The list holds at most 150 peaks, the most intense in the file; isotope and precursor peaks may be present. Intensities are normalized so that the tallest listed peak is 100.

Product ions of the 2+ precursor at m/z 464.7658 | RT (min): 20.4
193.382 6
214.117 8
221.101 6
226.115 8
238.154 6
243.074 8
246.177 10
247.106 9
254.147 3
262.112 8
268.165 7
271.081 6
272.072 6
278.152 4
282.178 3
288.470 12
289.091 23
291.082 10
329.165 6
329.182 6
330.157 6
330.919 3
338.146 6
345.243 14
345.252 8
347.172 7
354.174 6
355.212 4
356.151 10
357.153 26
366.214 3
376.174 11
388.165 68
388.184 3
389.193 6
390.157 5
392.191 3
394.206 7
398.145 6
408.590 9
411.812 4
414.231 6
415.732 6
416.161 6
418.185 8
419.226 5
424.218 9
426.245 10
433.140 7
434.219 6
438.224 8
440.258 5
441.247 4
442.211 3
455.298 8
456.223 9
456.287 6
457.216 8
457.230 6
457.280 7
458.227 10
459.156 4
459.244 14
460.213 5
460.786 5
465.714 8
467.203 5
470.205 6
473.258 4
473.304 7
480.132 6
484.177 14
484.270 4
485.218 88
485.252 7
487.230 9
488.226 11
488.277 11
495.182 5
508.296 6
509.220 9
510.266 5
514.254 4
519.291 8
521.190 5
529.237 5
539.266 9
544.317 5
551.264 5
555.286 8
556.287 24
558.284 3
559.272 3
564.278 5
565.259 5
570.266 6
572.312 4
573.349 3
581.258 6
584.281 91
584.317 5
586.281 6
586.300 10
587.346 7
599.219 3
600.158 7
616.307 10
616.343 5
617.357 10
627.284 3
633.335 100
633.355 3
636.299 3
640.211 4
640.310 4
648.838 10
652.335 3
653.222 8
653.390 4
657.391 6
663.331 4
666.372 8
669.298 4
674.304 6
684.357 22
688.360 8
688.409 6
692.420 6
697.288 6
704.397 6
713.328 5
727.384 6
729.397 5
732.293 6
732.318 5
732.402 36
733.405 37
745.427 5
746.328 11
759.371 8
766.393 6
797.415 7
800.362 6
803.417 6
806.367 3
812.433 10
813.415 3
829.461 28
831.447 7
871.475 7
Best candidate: VPVC(cam)QVVK
Posterior probability: 99%
Chemical formula: C41H73N11O11S | Theoretical neutral mass: 927.5212 Da | Order not shown by the fragments: V7-K8
Interpreted peaks: {"246.177": "y2", "345.252": "y3", "455.298": "y4-H2O", "456.223": "b4", "473.304": "y4", "485.218": "int. PVC(cam)Q", "487.230": "int. VC(cam)QV", "556.287": "a5", "584.281": "b5", "616.307": "y5-NH3", "633.335": "y5", "732.402": "y6", "812.433": "y7-NH3", "829.461": "y7"}

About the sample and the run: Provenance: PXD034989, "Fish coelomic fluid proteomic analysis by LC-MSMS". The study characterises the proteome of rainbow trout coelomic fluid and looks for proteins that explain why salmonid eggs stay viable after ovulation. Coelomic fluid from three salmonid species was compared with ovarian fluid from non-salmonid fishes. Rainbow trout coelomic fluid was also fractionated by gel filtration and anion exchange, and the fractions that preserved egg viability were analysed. Proteins were subjected to digestion with trypsin. Data were collected on timsTOF Pro.